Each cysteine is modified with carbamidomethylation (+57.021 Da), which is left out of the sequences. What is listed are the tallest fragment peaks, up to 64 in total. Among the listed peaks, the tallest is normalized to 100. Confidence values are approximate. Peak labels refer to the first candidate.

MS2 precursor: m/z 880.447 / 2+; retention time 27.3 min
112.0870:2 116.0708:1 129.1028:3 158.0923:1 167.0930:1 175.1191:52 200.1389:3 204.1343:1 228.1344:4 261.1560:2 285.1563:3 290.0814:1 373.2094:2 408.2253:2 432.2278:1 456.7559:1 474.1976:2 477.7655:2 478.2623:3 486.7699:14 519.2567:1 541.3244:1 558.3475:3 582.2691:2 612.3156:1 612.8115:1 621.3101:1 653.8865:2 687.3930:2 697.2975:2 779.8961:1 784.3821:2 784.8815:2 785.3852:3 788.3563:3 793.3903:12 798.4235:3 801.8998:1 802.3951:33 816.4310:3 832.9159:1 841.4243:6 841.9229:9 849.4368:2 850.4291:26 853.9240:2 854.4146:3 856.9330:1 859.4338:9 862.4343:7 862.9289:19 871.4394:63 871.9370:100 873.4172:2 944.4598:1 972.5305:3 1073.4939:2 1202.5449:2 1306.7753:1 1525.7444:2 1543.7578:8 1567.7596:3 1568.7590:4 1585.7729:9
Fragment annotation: imm(R-NH3) 112.0870 | y1-NH3 158.0923 | y1 175.1191 | a2 200.1389 | b2 228.1344 | b3 285.1563 | b4 432.2278 | y7-H2O(2+) 477.7655 | y7-NH3(2+) 478.2623 | y7(2+) 486.7699 | b5 519.2567 | y4-NH3 541.3244 | y4 558.3475 | y10-H2O(2+) 612.3156 | y10-NH3(2+) 612.8115 | y5 687.3930 | b14-H2O(2+) 784.3821 | b14-NH3(2+) 784.8815 | b14-NH3(2+) iso1 785.3852 | b8 788.3563 | b14(2+) 793.3903 | y6-H2O 798.4235 | y6 816.4310 | p-H2O(2+) 871.4394 | p-NH3(2+) 871.9370 | b9 944.4598 | y7 972.5305 | b10 1073.4939 | b11 1202.5449 | b14-H2O 1567.7596 | b14-NH3 1568.7590 | b14 1585.7729
Candidate: NLGFSPGDREENIRR (0.99)
Modified residues: none
Calculated mass: 1758.8761 Da
Cleavages seen: 9 of 14
Protein's organism: Equus caballus
Measured neutral mass: 1758.879 Da
Residues whose order the peaks leave open: N1-L2, P6-D8, N12-R14

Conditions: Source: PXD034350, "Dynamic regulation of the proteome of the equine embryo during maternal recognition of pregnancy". The sample was prepared from Equus caballus. Embryo samples concentrated on 10K Amicon filters, short SDS-PAGE, in-gel reduction, alkylation, LysC and trypsin digestion; nano-LC on a 50 cm C18 EasySpray column coupled to a Q Exactive HF-X, data-dependent acquisition, MaxQuant analysis. Sample conditions: material: embryo (conceptus). Protease for the digest: trypsin. Peptide fragmentation: HCD.